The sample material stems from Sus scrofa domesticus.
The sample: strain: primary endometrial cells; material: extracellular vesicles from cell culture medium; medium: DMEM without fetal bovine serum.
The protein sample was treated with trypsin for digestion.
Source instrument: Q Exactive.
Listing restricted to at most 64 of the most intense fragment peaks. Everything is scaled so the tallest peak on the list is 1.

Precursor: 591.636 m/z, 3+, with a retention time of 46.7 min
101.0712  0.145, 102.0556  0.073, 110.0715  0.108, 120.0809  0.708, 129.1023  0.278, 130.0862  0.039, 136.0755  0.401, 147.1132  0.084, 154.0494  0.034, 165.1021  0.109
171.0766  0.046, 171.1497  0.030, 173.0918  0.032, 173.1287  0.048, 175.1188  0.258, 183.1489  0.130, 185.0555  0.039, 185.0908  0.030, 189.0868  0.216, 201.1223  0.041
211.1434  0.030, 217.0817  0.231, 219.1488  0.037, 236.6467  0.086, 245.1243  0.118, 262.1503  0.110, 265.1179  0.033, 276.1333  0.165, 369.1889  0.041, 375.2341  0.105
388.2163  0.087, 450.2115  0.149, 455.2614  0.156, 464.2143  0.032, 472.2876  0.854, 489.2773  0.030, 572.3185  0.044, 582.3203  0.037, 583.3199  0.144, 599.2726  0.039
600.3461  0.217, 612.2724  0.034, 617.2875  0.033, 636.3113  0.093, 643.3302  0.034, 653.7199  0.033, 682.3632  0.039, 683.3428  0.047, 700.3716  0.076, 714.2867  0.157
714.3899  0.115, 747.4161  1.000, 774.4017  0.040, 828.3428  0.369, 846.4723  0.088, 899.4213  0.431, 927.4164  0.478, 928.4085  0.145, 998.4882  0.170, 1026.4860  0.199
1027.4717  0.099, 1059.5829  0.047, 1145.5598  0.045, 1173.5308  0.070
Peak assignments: 175.1188 (y1 +R); 262.1503 (y2 +S); 375.2341 (y3 +I); 472.2876 (y4 +P); 236.6467 (y4++); 600.3461 (y5 +Q); 747.4161 (y6 +F); 846.4723 (y7 +V); 1059.5829 (y9 +NV); 714.3899 (y12++ +PRN(deam)); 217.0817 (b2 +SE); 599.2726 (b5 +EPR); 828.3428 (b7 +N(deam)N); 927.4164 (b8 +V); 464.2143 (b8++); 1026.4860 (b9 +V); 245.1243 (y2-NH3); 455.2614 (y4-NH3); 583.3199 (y5-NH3); 189.0868 (a2); 899.4213 (a8); 998.4882 (a9); 173.1287 (internal-IS-CO); 183.1489 (internal-PI-CO); 201.1223 (internal-IS); 211.1434 (internal-PI); 276.1333 (internal-FQ); 369.1889 (internal-PRN(deam)); 101.0712 (Imm-Q); 102.0556 (Imm-E); 120.0809 (Imm-F)
What it could be:
#1 SEEPRN(deam)NVVFQPISR (prob. 0.55)
#2 SEEPRNN(deam)VVFQPISR (prob. 0.45)
Localization is not certain.
Measured neutral mass: 1771.886 Da